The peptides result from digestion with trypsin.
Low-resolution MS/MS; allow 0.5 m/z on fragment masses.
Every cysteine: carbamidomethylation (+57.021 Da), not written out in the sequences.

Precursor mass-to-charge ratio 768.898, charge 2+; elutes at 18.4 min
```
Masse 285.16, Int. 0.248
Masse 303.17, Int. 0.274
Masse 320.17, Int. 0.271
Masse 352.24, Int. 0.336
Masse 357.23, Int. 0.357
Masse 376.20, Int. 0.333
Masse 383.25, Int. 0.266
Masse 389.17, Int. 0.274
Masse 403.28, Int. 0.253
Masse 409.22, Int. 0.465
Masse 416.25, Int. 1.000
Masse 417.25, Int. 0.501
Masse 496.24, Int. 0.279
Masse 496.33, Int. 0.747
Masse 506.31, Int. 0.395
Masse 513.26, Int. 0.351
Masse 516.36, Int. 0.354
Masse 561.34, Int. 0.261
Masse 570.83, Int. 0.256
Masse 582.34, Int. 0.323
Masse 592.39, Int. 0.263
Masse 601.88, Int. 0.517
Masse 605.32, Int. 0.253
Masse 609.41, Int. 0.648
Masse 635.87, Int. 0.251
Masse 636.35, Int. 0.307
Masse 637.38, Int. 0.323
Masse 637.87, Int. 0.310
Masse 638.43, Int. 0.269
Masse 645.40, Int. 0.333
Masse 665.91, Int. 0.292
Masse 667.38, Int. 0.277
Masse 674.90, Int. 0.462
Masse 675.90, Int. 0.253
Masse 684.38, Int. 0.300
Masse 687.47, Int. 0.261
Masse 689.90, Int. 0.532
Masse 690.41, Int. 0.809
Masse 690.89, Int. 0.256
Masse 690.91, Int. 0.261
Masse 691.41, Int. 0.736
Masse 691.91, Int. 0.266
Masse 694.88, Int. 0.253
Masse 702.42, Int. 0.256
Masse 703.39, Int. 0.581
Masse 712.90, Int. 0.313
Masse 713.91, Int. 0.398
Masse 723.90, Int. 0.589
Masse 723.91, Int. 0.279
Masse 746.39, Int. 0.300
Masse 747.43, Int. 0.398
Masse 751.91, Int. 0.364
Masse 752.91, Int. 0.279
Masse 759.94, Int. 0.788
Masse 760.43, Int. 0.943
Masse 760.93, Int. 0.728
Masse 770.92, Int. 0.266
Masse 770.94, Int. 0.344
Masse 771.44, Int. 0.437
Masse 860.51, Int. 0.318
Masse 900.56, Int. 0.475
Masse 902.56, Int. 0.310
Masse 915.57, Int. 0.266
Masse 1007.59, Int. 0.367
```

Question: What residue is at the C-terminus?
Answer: Leucine or isoleucine, symbol L/I.

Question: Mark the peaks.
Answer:
- 285.16: b3-H2O
- 303.17: b3
- 383.25: y3
- 416.25: b4
- 496.33: y4
- 513.26: b5-NH3
- 561.34: y9²⁺
- 592.39: y5-NH3
- 609.41: y5
- 674.90: y11²⁺
- 746.39: y6
- 759.94: precursor-H2O²⁺
- 860.51: y7
- 1007.59: y8

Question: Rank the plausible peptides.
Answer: TSNLNFNHIINHL - 0.99